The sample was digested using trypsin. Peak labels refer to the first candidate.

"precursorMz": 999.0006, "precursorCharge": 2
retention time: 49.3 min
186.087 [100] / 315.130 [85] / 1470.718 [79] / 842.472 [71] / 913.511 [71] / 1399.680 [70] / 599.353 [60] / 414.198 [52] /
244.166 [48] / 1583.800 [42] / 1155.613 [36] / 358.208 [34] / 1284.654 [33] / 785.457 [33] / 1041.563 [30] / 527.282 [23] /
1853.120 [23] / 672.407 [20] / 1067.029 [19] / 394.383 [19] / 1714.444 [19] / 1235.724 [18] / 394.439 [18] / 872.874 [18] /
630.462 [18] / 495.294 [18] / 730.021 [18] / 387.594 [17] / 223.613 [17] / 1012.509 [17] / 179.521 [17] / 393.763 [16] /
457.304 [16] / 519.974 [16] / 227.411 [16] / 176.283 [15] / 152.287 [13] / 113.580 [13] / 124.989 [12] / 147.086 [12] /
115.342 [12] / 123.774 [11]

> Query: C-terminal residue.
Lysine (K).

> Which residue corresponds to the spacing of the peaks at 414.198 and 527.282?
Observed 113.084, residue mass 113.084, matched to leucine or isoleucine (L/I).

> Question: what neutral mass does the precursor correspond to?
Neutral mass = 2 × (m/z − 1.00728) = 1995.987 Da.

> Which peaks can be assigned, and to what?
y2 +PK: 244.166
y3 +N: 358.208
y6 +GIA: 599.353
y8 +SV: 785.457
y9 +G: 842.472
y10 +A: 913.511
y11 +Q: 1041.563
y12 +N: 1155.613
y13 +E: 1284.654
y14 +D: 1399.680
y15 +A: 1470.718
y16 +L: 1583.800
b2 +NA: 186.087
b3 +E: 315.130
b4 +V: 414.198
b5 +L: 527.282

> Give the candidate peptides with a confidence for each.
NAEVLADENQAGSVGIANPK
Confidence: 99%

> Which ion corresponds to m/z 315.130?
You are looking at b3 at m/z 315.130, which corresponds to the first 3 residues (NAE), charge 1+.

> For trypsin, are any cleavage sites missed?
Zero missed sites.

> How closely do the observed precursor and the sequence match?
We calculate m/z 999.0004, so the error is +0.3 ppm.